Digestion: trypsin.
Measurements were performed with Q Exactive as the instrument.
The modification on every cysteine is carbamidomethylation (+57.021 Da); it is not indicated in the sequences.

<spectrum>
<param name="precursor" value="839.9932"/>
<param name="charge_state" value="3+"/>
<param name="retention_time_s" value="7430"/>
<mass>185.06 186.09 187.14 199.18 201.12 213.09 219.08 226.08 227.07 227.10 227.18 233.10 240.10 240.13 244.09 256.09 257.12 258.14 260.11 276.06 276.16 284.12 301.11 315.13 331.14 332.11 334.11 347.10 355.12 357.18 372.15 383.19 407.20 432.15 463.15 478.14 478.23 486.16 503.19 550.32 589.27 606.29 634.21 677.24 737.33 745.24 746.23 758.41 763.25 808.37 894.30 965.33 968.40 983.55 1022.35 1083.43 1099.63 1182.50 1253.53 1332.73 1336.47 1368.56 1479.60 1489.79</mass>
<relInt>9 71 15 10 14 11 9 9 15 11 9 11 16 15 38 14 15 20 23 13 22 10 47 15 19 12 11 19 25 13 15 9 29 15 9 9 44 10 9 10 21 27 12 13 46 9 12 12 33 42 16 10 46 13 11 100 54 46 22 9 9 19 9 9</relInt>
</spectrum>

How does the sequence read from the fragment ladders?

Precursor: m/z 839.9932; charge: 3+; neutral mass: 2516.958 Da.

Here is the y series, read from the C-terminus and starting from water plus a proton (19.018):
y2 276.16: +257.14 = tentatively E + K, or R + T, order unknown
y3 407.20: +131.04 = M
y4 478.23: +71.03 = A
y5 606.29: +128.06 = Q
y6 737.33: +131.04 = M
y7 808.37: +71.04 = A
y8 968.40: +160.03 = C(+57.02)
y9 1083.43: +115.03 = D
y10 1182.50: +99.07 = V
y11 1253.53: +71.03 = A
y12 1368.56: +115.03 = D
From: last y ion; to: whole peptide (MH+); difference: 1149.41 = an unassigned stretch

The b series is read from the N-terminus and starts from a proton (1.007):
b2 186.09: +185.08 = tentatively A + N, or G + Q, order unknown
b3 301.11: +115.02 = D
b4 432.15: +131.04 = M
b6 634.21: +202.06 = tentatively A + M, or D + S, order unknown
b7 763.25: +129.04 = E
b8 894.30: +131.05 = M
b9 1022.35: +128.05 = Q
b? 1336.47: +314.12 = tentatively Q + W, order unknown

The complement of y 1368.56 lies 128.06 from b 1022.35: Q

That gives <185.08>DM<202.06>EMQQDAVDCAMQAM<257.14>; these steps do not settle the rest.

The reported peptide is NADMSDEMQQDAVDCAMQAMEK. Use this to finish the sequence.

NA accounts for the 185.08 gap (calc. 185.080).
SD accounts for the 202.06 gap (calc. 202.059).
EK accounts for the 257.14 gap (calc. 257.138).
The whole peptide comes to 2516.959 Da, against 2516.958 measured.

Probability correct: 99%
Peak assignments: y2 276.16; y3 407.20; y4 478.23; y5 606.29; y6 737.33; y7 808.37; y8 968.40; y9 1083.43; y10 1182.50; y11 1253.53; y12 1368.56; b2 186.09; b3 301.11; b4 432.15; b6 634.21; b7 763.25; b8 894.30; b9 1022.35; b12 1336.47; y2-18 258.14; y5-17 589.27; y13-17 1479.60; b7-18 745.24; b7-17 746.23; internal MS 219.08; internal QD 244.09; internal QQ 257.12; internal MQ 260.11; internal DC 276.06; internal QDA 315.13; internal AMQ 331.14; internal SDE 332.11; internal DMS 334.11; internal DCA 347.10; internal QQD 372.15; internal MSDE 463.15; internal DCAM 478.14; internal MQQD 503.19